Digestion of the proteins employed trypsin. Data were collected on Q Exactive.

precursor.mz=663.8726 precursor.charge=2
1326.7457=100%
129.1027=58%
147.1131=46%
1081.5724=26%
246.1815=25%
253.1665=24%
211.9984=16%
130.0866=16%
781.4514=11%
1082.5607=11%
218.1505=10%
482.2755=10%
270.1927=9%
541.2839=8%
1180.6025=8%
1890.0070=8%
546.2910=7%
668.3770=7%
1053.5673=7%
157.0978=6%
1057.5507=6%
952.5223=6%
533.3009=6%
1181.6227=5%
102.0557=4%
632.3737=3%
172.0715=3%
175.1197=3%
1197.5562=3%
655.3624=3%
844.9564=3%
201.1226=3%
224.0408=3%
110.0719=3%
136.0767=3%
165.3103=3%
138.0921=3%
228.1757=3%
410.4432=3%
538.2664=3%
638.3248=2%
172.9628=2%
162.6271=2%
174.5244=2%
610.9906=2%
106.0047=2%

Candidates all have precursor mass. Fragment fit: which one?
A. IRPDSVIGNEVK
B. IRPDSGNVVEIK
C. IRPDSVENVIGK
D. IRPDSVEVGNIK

Option A. Matched b and y ions stand at 11 for A, 4 for B, 5 for C and 5 for D.

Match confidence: confident
Assigned peaks: imm(E) (102.0557), y1-H2O (129.1027), y1-NH3 (130.0866), y1 (147.1131), internal-GN (172.0715), y2 (246.1815), b2-NH3 (253.1665), b2 (270.1927), b4 (482.2755), b10++ (541.2839), y5 (546.2910), parent-NH3++ (655.3624), b6 (668.3770), b7 (781.4514), b9 (952.5223), a10 (1053.5673), y10 (1057.5507), b10 (1081.5724), parent (1326.7457)